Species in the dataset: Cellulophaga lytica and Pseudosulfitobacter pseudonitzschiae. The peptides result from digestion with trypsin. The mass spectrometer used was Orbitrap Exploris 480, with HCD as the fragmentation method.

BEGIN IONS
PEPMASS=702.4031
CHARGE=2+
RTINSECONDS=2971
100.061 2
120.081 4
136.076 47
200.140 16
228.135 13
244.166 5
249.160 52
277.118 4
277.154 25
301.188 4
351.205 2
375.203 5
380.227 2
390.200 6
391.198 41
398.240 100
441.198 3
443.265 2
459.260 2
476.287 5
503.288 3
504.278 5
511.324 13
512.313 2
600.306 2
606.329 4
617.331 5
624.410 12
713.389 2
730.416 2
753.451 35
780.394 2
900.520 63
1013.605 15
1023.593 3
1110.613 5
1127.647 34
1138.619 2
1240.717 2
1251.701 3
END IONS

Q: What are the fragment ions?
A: 244.166: y(2), 301.188: y(3), 398.240: y(4), 511.324: y(5), 624.410: y(6), 753.451: y(7), 900.520: y(8), 1013.605: y(9), 1127.647: y(10), 277.154: b(2), 391.198: b(3), 504.278: b(4), 780.394: b(6), 380.227: y(4)-H2O, 1110.613: y(10)-NH3, 249.160: a(2), 476.287: a(4), 200.140: internal LN-CO, 228.135: internal LN, 277.118: internal FE, 375.203: internal NLF, 390.200: internal LFE, 503.288: internal LFEI, 120.081: imm(F), 136.076: imm(Y)

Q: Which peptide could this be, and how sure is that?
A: YLNLFEIIPGPK
P(correct): 0.99

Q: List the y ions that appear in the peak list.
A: y2, y3, y4, y5, y6, y7, y8, y9 and y10.

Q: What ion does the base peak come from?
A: You are looking at y(4) at m/z 398.240, which corresponds to the last 4 residues (PGPK), charge 1+.